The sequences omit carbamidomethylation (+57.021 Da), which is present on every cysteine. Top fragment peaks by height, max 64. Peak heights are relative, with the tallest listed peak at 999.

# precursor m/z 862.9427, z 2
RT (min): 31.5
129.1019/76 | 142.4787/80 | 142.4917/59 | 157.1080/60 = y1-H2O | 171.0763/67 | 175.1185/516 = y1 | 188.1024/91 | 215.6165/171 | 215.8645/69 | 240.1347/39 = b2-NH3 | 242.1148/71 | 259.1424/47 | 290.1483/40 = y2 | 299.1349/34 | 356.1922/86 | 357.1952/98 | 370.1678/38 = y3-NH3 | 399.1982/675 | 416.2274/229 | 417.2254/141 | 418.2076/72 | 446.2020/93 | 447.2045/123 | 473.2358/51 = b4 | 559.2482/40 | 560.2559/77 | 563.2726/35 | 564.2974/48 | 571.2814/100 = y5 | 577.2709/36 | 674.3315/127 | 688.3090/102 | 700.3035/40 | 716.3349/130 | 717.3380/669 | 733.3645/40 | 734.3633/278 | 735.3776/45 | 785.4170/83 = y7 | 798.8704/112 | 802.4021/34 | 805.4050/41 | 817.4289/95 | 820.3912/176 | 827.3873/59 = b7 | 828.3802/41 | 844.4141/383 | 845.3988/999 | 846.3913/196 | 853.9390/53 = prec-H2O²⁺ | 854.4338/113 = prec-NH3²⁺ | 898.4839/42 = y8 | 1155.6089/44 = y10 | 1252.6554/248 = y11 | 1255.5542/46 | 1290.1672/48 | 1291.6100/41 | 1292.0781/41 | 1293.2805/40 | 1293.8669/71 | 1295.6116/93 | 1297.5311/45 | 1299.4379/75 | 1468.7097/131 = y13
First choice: KQSEPQEITLPSPDR [99%]
Chemical formula: C73H121N21O27 | Theoretical neutral mass: 1723.8741 Da | Intensity explained: 20% | Bonds covered: 8 of 14 | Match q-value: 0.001 | Precursor neutral mass: 1723.871 Da | Order not shown by the fragments: K1-Q2, S3-E4, Q6-E7, T9-L10, P11-P13

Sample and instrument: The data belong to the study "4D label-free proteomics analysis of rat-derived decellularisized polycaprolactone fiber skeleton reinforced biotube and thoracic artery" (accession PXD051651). The sample is from Rattus norvegicus. The sample: material: decellularized polycaprolactone fiber reinforced biotube. The digest was prepared with trypsin. Instrument used: Orbitrap Fusion. Fragmentation used: HCD.